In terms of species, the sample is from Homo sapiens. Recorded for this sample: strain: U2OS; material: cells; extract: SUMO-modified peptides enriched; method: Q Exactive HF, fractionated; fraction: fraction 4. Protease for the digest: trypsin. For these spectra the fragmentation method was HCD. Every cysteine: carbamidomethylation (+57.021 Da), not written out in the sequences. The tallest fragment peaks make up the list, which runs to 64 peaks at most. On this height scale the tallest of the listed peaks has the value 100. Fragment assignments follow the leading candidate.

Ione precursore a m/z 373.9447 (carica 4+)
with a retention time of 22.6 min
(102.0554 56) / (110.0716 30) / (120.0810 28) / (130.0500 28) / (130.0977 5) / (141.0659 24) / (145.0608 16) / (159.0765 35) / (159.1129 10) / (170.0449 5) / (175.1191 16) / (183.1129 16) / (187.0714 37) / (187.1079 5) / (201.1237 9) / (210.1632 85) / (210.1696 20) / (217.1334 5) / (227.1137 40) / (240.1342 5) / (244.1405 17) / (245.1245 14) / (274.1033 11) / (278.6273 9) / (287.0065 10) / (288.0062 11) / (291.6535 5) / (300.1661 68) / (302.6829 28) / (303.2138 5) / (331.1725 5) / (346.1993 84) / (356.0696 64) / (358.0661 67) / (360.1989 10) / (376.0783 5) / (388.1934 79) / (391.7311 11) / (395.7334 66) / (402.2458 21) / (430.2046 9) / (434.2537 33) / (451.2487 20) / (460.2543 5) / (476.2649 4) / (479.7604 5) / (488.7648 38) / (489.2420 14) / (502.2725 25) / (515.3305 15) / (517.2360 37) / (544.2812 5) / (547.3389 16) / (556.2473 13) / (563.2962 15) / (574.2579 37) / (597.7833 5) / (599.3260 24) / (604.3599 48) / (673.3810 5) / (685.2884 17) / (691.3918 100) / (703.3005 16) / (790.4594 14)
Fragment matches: 303.2138 [y2 +RK] | 434.2537 [y3 +M] | 547.3389 [y4 +L] | 604.3599 [y5 +G] | 302.6829 [y5(2+)] | 691.3918 [y6 +S] | 346.1993 [y6(2+)] | 790.4594 [y7 +V] | 395.7334 [y7(2+)] | 460.2543 [y8(2+) +E] | 488.7648 [y9(2+) +G] | 244.1405 [b2 +SR] | 331.1725 [b3 +S] | 388.1934 [b4 +G] | 517.2360 [b5 +E] | 574.2579 [b6 +G] | 703.3005 [b7 +E] | 673.3810 [y6-H2O] | 451.2487 [y8-H2O(2+)] | 479.7604 [y9-H2O(2+)] | 544.2812 [y10-H2O(2+)] | 227.1137 [b2-NH3] | 556.2473 [b6-H2O] | 278.6273 [b6-H2O(2+)] | 685.2884 [b7-H2O] | 360.1989 [a4] | 489.2420 [a5] | 145.0608 [int. SG] | 159.0765 [int. GE-CO] | 159.1129 [int. VS-CO] | 187.0714 [int. GE] | 187.1079 [int. VS] | 274.1033 [int. SGE] | 430.2046 [int. RSGE] | 102.0554 [immonium E]
Match: SRSGEGEVSGLMRK
Match confidence: 99%
Residues the ladder does not order: S1-R2, R13-K14